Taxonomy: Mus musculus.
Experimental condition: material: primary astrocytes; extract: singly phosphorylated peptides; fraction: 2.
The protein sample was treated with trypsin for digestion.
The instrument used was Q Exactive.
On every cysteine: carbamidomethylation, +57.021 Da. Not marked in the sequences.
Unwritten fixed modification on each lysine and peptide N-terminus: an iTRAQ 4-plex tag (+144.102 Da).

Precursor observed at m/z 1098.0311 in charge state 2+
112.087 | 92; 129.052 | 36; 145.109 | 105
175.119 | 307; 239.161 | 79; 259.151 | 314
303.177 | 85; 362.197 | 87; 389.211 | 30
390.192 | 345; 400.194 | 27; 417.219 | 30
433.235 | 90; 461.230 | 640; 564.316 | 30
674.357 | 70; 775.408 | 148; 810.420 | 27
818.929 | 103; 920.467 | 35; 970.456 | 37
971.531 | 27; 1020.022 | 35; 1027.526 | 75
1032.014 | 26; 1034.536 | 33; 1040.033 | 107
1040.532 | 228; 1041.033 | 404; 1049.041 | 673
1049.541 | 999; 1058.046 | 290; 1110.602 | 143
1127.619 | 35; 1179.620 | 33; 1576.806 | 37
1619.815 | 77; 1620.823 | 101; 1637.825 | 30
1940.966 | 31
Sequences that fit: {"NMAPSQQS(ph)PVRTASVNQR": "leaning", "NMAPS(ph)QQSPVRTASVNQR": "doubtful"}
Protein: Abl interactor 2 (Abi2, P62484)
Protein positions: 214-231
Ions assigned, taking the likeliest candidate: 1049.541 (prec-H3PO4++ M+1) | 1049.041 (prec-H3PO4++) | 461.230 (b3) | 390.192 (b2) | 259.151 (b1) | 175.119 (y1) | 775.408 (y7) | 1110.602 (y10-NH3) | 145.109 (whole tag) | 818.929 (y15-H3PO4++) | 112.087 (imm. R-NH3) | 433.235 (a3) | 362.197 (a2) | 303.177 (y2) | 674.357 (y6) | 970.456 (b8-H3PO4) | 1127.619 (y10) | 564.316 (y10++) | 417.219 (y3) | 400.194 (y3-NH3)